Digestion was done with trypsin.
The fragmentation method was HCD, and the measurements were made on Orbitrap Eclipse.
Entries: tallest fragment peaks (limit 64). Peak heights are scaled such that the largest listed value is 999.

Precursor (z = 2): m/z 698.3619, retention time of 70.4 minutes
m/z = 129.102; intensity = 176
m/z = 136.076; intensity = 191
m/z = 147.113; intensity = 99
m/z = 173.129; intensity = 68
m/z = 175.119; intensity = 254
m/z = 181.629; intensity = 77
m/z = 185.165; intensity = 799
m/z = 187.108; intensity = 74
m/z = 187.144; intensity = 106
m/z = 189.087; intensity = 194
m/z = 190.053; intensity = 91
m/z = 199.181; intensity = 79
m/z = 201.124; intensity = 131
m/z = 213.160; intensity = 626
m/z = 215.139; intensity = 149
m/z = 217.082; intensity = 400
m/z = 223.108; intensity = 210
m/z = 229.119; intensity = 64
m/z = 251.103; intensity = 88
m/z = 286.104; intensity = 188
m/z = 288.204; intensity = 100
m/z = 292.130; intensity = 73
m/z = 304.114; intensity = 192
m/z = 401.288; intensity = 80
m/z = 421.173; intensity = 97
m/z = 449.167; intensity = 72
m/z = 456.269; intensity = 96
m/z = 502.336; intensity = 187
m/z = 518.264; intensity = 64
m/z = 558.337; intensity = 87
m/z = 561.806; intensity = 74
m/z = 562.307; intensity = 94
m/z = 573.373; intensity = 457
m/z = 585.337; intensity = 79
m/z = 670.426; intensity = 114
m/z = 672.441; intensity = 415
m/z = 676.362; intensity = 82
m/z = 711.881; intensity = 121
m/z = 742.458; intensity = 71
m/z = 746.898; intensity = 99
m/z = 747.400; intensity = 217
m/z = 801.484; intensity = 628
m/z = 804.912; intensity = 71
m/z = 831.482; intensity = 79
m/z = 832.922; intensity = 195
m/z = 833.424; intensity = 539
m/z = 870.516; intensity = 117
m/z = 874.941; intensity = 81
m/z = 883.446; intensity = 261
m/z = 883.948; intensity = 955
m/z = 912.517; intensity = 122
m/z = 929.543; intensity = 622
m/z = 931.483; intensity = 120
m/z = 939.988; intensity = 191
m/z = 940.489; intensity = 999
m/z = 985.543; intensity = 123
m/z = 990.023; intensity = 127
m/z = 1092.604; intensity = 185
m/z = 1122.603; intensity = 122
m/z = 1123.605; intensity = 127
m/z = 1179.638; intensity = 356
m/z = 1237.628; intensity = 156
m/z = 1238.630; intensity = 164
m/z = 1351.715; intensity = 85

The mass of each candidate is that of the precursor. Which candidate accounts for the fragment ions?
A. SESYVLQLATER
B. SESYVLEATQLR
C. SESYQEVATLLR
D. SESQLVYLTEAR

Answer: C

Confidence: 0.99
Fragment matches:
136.076  imm. Y
175.119  y1
189.087  a2
217.082  b2
286.104  b3-H2O
288.204  y2
304.114  b3
401.288  y3
421.173  int(YQE)
449.167  b4-H2O
456.269  y8-H2O++
502.336  y4
573.373  y5
672.441  y6
801.484  y7
912.517  y8-NH3
929.543  y8
1092.604  y9
1179.638  y10
Looks chimeric with: IVITGDAALDHDQALAQAIR (3+, m/z 697.71): b2 213.160, y5 558.337, y7 742.458, y8 870.516, y9 985.543, y10 1122.603, y11 1237.628